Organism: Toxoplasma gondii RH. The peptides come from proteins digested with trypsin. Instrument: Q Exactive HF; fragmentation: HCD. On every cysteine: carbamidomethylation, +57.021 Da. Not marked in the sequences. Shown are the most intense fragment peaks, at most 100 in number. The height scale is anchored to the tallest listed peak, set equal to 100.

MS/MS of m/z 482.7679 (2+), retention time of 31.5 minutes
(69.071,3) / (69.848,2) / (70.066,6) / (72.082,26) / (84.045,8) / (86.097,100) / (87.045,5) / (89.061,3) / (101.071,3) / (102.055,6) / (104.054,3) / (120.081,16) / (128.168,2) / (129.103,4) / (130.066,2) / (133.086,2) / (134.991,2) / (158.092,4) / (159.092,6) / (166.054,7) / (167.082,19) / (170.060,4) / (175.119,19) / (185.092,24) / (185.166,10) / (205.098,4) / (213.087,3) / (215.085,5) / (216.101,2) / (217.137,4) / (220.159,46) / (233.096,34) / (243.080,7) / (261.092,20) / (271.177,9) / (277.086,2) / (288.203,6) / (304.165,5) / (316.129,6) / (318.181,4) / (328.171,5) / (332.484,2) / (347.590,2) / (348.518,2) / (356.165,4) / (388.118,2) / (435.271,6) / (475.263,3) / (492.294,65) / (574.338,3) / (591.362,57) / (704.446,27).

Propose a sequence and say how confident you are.
EMIVGFLR
ID confidence: firm
Also possible: n/a

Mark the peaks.
72.082  imm. V
84.045  imm. E-H2O
86.097  imm. L/I
102.055  a1
104.054  imm. M
120.081  imm. F
158.092  y1-NH3
175.119  y1
205.098  internal GF
233.096  a2
243.080  b2-H2O
261.092  b2
271.177  y2-NH3
288.203  y2
304.165  internal VGF
318.181  internal GFL
356.165  b3-H2O
435.271  y3
475.263  y4-NH3
492.294  y4
574.338  y5-NH3
591.362  y5
704.446  y6